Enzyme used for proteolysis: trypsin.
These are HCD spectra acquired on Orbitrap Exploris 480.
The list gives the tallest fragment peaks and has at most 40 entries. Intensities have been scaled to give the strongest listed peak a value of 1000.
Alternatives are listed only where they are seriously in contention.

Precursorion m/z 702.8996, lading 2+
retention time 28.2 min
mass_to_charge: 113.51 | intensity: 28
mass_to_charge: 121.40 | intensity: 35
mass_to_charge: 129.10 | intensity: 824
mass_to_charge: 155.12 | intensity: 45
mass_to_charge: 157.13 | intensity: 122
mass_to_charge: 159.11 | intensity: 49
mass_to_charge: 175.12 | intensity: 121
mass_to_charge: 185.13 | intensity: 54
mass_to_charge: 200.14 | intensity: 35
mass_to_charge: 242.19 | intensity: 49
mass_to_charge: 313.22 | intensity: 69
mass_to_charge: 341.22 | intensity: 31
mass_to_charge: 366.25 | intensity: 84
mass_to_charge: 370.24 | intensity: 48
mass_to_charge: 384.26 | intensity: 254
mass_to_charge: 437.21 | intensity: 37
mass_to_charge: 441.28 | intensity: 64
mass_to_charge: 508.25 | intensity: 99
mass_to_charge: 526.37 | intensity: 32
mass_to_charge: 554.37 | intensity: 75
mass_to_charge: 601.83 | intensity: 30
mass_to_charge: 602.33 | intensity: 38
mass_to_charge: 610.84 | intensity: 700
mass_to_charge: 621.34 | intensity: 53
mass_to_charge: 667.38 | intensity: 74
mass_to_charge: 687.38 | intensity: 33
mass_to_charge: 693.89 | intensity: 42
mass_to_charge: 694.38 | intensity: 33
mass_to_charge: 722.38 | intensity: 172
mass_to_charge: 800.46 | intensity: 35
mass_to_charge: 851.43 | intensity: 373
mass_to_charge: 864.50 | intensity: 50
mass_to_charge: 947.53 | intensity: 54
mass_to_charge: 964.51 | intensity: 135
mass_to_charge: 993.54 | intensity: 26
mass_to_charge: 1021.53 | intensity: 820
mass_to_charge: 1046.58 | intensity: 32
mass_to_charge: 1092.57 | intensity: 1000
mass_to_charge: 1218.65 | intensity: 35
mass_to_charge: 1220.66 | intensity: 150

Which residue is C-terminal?
That is arginine (R).

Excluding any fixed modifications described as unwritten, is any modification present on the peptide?
Nope.

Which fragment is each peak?
175.12 y1; 437.21 y3; 508.25 y4; 621.34 y5; 722.38 y6; 851.43 y7; 964.51 y8; 1021.53 y9; 1092.57 y10; 1220.66 y11; 610.84 y11²⁺; 667.38 y12²⁺; 185.13 b2; 313.22 b3; 384.26 b4; 441.28 b5; 554.37 b6; 601.83 y11-H2O²⁺; 602.33 y11-NH3²⁺; 366.25 b4-H2O; 157.13 a2; 526.37 a6; 693.89 p-H2O²⁺; 694.38 p-NH3²⁺; 200.14 internal-KA; 242.19 internal-LK; 370.24 internal-LKAG

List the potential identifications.
ALKAGIETIAFDR
Conf.: very high

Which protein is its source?
Large ribosomal subunit protein uL18 (rplR, F0RF08, Cellulophaga lytica), residues 82 to 94.

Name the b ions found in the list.
b2, b3, b4, b5 and b6.